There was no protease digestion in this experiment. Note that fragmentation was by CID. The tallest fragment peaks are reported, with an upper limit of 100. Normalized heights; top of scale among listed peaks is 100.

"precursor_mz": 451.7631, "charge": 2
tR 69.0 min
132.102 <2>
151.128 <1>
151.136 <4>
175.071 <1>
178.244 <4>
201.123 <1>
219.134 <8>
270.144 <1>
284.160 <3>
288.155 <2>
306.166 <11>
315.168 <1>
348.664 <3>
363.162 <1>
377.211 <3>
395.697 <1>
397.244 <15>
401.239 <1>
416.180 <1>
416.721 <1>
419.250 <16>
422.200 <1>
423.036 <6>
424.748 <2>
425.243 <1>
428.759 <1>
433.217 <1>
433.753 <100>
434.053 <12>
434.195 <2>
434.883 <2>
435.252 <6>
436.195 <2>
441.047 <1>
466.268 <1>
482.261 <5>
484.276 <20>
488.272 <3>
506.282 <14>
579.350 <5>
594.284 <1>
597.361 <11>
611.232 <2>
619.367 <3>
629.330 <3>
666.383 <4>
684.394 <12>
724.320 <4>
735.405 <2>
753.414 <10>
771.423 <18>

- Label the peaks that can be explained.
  [(132.10, "y1"), (175.07, "internal-SS"), (201.12, "y2-H2O"), (219.13, "y2"), (284.16, "b3"), (288.16, "y3-H2O"), (306.17, "y3"), (397.24, "b4"), (401.24, "y4-H2O"), (419.25, "y4"), (466.27, "b5-H2O"), (484.28, "b5"), (488.27, "y5-H2O"), (506.28, "y5"), (579.35, "b6-H2O"), (597.36, "b6"), (619.37, "y6"), (666.38, "b7-H2O"), (684.39, "b7"), (753.41, "b8-H2O"), (771.42, "b8")]

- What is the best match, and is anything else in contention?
  SPVLSLSSL
Posterior probability: 99%
Could also be: none close